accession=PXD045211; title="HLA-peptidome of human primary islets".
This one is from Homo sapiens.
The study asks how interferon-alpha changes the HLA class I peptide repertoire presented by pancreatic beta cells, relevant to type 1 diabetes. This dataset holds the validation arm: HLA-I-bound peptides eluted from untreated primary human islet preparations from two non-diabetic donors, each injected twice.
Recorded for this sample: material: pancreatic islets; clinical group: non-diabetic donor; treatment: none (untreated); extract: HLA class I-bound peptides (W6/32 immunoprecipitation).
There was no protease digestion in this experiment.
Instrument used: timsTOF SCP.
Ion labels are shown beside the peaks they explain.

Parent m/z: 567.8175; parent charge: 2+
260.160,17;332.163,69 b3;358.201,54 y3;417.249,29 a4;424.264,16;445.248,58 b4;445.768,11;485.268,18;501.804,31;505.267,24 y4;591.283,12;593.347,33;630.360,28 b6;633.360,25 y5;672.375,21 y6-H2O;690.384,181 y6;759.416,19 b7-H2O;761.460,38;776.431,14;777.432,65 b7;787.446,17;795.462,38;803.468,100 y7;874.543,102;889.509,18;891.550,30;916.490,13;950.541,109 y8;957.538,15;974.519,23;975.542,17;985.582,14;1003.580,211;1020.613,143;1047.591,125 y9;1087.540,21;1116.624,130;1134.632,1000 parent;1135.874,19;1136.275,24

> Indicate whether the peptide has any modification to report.
None to report.

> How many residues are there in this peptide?
Length: 10 residues.

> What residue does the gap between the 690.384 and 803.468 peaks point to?
Difference 113.084, in line with leucine or isoleucine (L/I) (residue mass 113.084).

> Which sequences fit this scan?
SPFLGKFPEL, confident

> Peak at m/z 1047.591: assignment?
Ion: y9. m/z: 1047.591. Corresponds to the last 9 residues (PFLGKFPEL), charge 1+.